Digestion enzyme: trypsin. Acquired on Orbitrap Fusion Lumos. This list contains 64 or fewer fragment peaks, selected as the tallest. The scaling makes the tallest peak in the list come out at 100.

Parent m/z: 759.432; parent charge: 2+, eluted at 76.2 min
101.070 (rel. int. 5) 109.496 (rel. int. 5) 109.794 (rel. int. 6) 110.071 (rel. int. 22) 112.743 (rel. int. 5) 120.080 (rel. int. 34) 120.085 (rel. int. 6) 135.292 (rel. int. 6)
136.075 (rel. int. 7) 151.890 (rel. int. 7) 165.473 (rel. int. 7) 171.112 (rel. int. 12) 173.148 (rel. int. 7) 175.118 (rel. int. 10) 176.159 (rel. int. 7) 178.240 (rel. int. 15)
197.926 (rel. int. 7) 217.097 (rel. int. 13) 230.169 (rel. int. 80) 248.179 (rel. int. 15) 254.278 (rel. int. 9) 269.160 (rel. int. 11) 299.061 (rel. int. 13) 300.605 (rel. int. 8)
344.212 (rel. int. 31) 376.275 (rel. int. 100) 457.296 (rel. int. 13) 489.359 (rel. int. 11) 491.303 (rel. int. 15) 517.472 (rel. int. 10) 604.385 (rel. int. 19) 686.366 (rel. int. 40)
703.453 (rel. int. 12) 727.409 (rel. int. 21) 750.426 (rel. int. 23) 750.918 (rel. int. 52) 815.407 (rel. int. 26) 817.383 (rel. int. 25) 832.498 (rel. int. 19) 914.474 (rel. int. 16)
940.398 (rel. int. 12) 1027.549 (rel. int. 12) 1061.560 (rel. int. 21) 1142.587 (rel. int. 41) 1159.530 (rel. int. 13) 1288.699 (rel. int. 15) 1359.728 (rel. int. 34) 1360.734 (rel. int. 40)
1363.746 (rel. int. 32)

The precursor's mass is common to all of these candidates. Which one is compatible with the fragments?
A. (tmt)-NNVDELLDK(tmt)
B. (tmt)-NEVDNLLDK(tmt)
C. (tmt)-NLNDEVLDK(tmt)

C - (tmt)-NLNDEVLDK(tmt). Count the b and y ions that match: 7 for A, 7 for B and 12 for C.

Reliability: almost certain
Marked peaks: 230.17 tag ion, 344.21 b1, 376.28 y1, 457.30 b2, 491.30 y2, 604.39 y3, 686.37 b4, 703.45 y4, 750.43 p-H2O++, 750.92 p-NH3++, 815.41 b5, 832.50 y5, 914.47 b6, 1061.56 y7, 1142.59 b8